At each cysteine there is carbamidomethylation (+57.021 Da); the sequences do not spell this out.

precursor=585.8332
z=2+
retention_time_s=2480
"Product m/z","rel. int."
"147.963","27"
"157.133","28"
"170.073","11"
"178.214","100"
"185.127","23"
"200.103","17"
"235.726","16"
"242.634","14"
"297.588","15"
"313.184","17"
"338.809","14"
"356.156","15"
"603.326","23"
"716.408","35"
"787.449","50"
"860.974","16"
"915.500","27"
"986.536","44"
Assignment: ALAQALK(+114.04)EGR - very high, 99%
PTMs: a diglycine remnant of ubiquitin on K7; Chemical formula: C49H87N17O16; Calculated monoisotopic mass: 1169.6517 Da; Error: +0.2 ppm; Measured neutral mass: 1169.652 Da; Order not shown by the fragments: A1-L2, K7-R10
What each peak is: 157.133 is a2, 185.127 is b2, 200.103 is AQ internal, 603.326 is y4, 716.408 is y5, 787.449 is y6, 915.500 is y7, 986.536 is y8

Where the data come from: The sample under study is from Homo sapiens. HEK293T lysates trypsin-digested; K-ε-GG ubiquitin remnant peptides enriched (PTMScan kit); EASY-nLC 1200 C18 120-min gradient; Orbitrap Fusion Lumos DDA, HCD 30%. Sample conditions: strain: HEK293T; material: cells; genotype: mysterin ATPase mutant (K2426A/K2775A) overexpression; extract: K-ε-GG ubiquitin remnant peptide enrichment. Proteolysis was carried out with trypsin. Instrument used: Orbitrap Fusion Lumos. Fragmentation used: HCD.